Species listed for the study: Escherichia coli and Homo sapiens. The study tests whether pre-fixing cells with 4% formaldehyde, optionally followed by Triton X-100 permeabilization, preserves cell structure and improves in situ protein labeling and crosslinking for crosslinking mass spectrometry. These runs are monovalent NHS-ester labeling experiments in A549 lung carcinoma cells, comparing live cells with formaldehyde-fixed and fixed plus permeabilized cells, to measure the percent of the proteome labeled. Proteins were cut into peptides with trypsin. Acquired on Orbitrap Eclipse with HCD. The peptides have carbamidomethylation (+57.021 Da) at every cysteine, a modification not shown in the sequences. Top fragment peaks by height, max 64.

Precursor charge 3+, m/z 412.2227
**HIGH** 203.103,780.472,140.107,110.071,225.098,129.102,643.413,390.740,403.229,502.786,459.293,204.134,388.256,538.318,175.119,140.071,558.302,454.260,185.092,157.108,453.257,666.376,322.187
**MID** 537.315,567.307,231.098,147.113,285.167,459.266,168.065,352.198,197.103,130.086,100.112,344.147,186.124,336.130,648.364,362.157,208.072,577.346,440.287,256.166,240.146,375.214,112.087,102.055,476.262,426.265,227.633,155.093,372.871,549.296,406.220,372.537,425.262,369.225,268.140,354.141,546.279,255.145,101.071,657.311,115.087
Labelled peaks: y1 +K 147.113, y2 +G 204.134, y3 +K[Propionyl] 388.256, y4 +A 459.293, y5 +K[Propionyl] 643.413, y6 +H 780.472, y6++ 390.740, y7++ +H 459.266, y8++ +S 502.786, y9++ +E 567.307, b2 +TE 231.098, y1-H2O 129.102, y1-NH3 130.086, y2-H2O 186.124, y9-H2O++ 558.302, a2 203.103, prec-H2O+++ 406.220, internal SH-CO 197.103, internal SH 225.098, internal K[Propionyl]A 256.166, internal HK[Propionyl] 322.187, internal ESH-H2O 336.130, internal SHH-H2O 344.147, internal ESH 354.141, internal SHH 362.157, internal K[Propionyl]AK[Propionyl] 440.287, internal SHHK[Propionyl] 546.279, internal HK[Propionyl]AK[Propionyl] 577.346, immonium E 102.055, immonium H 110.071
Call: TESHHK[Propionyl]AK[Propionyl]GK - 90%
Chemical formula: C53H87N17O17 | Monoisotopic mass: 1233.6466 Da | Explained intensity: 59% | Measured neutral mass: 1233.646 Da